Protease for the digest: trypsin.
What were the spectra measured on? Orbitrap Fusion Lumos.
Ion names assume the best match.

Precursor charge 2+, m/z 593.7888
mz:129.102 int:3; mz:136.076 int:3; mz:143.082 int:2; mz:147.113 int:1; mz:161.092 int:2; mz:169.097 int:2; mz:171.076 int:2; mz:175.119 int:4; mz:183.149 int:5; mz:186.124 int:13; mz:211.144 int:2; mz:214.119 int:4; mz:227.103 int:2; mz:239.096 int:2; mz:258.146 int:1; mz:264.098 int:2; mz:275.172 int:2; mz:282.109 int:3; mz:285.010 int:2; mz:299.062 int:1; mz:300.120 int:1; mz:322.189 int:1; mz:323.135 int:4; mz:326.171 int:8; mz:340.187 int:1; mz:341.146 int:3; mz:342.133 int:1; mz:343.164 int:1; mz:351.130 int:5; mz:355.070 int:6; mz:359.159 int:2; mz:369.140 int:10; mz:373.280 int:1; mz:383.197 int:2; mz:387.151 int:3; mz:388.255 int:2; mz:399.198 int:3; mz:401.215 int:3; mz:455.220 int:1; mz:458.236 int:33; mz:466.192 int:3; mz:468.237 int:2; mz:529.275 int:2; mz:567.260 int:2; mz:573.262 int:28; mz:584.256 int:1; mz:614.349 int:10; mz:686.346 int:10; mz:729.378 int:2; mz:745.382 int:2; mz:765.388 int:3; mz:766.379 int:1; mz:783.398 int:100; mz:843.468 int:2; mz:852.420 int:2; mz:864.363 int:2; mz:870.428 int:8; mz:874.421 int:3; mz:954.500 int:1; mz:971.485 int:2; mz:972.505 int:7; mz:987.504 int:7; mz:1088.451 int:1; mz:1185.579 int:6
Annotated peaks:
175.12 → y1
183.15 → int. PL-CO
211.14 → int. PL
227.10 → int. PE
300.12 → b3-NH3
326.17 → int. PLD
387.15 → b4-NH3
401.22 → y3
458.24 → y4
573.26 → y5
686.35 → y6
765.39 → y7-H2O
766.38 → y7-NH3
783.40 → y7
852.42 → y8-H2O
870.43 → y8
971.49 → y9
Candidate: QSTSPLDGPER
Confidence in the match: 99%
Modified residues: none | Monoisotopic mass: 1185.5626 Da | Explained intensity: 60% | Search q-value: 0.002 | Measured neutral mass: 1185.563 Da | Specificity: one end was not made by the enzyme | Order not fixed by the main ion series: Q1-S2, P9-E10